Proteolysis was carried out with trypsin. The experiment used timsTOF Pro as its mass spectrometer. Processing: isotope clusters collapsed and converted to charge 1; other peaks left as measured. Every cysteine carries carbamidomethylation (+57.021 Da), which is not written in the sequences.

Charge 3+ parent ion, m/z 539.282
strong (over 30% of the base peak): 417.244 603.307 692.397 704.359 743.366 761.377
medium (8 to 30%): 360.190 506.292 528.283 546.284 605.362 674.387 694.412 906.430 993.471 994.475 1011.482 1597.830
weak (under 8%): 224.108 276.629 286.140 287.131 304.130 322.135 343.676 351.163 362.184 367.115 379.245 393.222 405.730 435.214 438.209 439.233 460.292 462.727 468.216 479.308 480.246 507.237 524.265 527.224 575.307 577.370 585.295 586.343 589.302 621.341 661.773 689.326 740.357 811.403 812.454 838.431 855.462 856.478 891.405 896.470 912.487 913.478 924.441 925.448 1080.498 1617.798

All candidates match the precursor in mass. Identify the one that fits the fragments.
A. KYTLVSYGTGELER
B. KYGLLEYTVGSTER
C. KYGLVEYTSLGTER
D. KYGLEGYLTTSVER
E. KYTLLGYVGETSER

A fits best.

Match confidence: 0.99
Annotation: 287.131 (y2-NH3); 343.676 (y6-H2O^2+); 417.244 (y3); 462.727 (y8^2+); 506.292 (b4); 528.283 (y4-H2O); 546.284 (y4); 577.370 (a5); 585.295 (y5-H2O); 603.307 (y5); 605.362 (b5); 674.387 (b6-H2O); 692.397 (b6); 704.359 (y6); 743.366 (y7-H2O); 761.377 (y7); 838.431 (b7-NH3); 855.462 (b7); 906.430 (y8-H2O); 912.487 (b8); 924.441 (y8); 993.471 (y9-H2O); 994.475 (y9-H2O iso1); 1011.482 (y9)